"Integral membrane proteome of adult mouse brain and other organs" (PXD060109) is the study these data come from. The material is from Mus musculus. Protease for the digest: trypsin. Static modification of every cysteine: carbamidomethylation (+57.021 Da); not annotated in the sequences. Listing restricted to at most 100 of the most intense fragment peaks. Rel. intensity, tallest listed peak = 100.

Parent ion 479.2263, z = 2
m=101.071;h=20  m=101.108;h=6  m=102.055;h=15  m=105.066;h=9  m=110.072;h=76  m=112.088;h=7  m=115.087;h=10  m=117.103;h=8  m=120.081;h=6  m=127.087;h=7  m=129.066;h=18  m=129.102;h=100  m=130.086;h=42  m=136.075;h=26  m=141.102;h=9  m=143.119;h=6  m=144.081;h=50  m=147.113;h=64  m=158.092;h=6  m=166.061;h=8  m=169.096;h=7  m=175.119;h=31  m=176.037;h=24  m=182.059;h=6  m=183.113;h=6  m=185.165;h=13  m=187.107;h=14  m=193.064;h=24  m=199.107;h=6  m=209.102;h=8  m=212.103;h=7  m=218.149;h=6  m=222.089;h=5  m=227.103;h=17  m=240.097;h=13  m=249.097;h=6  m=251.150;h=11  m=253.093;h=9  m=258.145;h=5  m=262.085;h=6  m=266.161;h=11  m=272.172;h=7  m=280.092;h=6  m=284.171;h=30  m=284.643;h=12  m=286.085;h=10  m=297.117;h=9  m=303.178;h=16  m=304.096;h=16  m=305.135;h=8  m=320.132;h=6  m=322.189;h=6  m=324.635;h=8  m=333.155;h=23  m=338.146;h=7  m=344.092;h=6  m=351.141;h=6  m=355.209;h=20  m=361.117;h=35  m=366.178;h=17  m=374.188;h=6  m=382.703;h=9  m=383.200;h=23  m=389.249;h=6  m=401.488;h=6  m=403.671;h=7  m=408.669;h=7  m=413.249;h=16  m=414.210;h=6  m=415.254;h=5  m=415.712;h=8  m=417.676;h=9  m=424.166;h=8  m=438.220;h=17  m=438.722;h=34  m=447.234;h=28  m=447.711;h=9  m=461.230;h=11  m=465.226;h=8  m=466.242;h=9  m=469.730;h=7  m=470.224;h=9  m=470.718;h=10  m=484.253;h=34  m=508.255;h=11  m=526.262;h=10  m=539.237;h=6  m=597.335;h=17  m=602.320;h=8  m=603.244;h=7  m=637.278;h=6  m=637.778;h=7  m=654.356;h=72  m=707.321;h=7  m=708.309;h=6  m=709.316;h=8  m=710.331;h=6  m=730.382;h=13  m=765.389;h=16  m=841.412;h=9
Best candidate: [+27.9949]-M[+15.9949]QGLEAHK
Match probability: 90%
Modifications: formylation on the N-terminus and oxidation on M1
Theoretical neutral mass: 956.4386 Da
Mass error: -0.5 ppm
Share of listed intensity explained: 48%
Backbone bonds with an ion: 7 of 7
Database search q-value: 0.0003
Source protein: Tricarboxylate transport protein, mitochondrial (Slc25a1, Q8JZU2)
Position in protein: 248-255
Organism: Mus musculus
Observed mass: 956.438 Da
Order not fixed by the main ion series: none
Assigned peaks:
101.071 → imm(Q)
101.108 → imm(K)
102.055 → imm(E)
110.072 → imm(H)
129.102 → y1-H2O
130.086 → y1-NH3
147.113 → y1
176.037 → b1
240.097 → b2-CH4SO
266.161 → y2-H2O
284.171 → y2
286.085 → b2-H2O
297.117 → b3-CH4SO
304.096 → b2
320.132 → int EAH-H2O
338.146 → int EAH
344.092 → b3-NH3
355.209 → y3
361.117 → b3
382.703 → y7-H2O++
383.200 → y7-NH3++
466.242 → y4-H2O
470.224 → p-H2O++
470.718 → p-NH3++
484.253 → y4
597.335 → y5
603.244 → b5
654.356 → y6
765.389 → y7-NH3